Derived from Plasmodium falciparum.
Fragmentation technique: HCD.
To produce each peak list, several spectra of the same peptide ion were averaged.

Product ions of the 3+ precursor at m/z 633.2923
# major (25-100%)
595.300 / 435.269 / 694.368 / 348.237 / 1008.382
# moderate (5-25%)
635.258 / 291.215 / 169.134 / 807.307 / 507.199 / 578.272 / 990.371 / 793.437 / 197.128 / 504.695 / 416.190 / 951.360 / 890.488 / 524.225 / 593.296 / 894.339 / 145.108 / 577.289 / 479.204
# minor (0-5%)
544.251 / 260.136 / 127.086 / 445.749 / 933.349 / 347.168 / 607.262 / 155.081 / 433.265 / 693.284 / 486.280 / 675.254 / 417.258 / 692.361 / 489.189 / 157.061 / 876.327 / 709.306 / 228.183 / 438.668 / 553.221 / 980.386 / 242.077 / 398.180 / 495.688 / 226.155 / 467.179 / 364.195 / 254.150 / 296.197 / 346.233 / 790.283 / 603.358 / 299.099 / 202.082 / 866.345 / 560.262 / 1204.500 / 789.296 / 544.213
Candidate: (itraq4)-DSC(cam)QGDSGGPVVC(cam)SGK(itraq4)
Estimated probability: 0.99
Other contenders: none in contention
PTMs: an iTRAQ 4-plex tag on the N-terminus, carbamidomethylation on C3, carbamidomethylation on C13 and an iTRAQ 4-plex tag on K16; Calculated mass: 1896.8549 Da; Backbone bonds with an ion: 14 of 15; Residues the ladder does not order: G5-D6
Ions assigned:
127.086: GP-CO internal
145.108: tag ion
155.081: GP internal
169.134: PV-CO internal
197.128: PV internal
202.082: SGG internal
254.150: GPV internal
260.136: b1+
291.215: y1+
296.197: PVV internal
347.168: b2+
348.237: y2+
417.258: y3-H2O+
435.269: y3+
445.749: y7++
479.204: a3+
489.189: b3-H2O+
507.199: b3+
577.289: y4-H2O+
578.272: y4-NH3+
595.300: y4+
607.262: a4+
635.258: b4+
675.254: b5-NH3+
694.368: y5+
789.296: b6-H2O+
790.283: b6-NH3+
793.437: y6+
807.307: b6+
866.345: a7+
876.327: b7-H2O+
890.488: y7+
894.339: b7+
933.349: b8-H2O+
951.360: b8+
980.386: a9+
990.371: b9-H2O+
1008.382: b9+
1204.500: b11+